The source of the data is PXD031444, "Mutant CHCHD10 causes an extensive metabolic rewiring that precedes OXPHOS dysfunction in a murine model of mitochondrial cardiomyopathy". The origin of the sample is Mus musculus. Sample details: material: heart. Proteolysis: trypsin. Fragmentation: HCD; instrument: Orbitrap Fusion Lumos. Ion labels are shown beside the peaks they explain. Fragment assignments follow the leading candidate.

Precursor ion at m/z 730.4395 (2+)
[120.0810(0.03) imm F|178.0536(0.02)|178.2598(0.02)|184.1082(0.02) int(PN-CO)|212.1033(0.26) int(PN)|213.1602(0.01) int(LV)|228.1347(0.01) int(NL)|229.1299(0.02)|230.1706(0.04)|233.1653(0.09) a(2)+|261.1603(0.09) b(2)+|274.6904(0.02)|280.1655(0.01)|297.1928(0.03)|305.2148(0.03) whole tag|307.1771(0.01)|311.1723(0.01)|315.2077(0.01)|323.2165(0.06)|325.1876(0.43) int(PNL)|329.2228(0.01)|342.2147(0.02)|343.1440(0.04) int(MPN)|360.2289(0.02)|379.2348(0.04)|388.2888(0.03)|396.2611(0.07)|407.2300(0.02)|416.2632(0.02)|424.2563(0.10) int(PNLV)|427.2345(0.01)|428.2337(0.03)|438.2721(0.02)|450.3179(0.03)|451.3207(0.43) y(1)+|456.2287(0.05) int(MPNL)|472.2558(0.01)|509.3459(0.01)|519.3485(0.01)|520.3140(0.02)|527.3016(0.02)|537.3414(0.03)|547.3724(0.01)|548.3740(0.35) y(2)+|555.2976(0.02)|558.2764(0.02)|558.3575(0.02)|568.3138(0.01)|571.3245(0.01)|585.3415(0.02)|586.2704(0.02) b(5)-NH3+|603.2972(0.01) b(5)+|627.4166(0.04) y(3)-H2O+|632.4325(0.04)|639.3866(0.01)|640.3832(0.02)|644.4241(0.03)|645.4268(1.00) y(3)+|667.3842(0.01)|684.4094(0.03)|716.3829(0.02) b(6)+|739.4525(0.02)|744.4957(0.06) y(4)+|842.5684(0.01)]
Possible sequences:
1. LFMPNLVPPK(+304.21) 0.99
Mods: a TMTpro tag on K10
Calculated mass: 1458.8593 Da
Matched intensity: 76%
Cleavages seen: 6 of 9
From protein: Troponin T, cardiac muscle (Tnnt2, P50752)
Organism: Mus musculus
Neutral mass: 1458.864 Da
Order taken from the database: L1-F2, M3-N5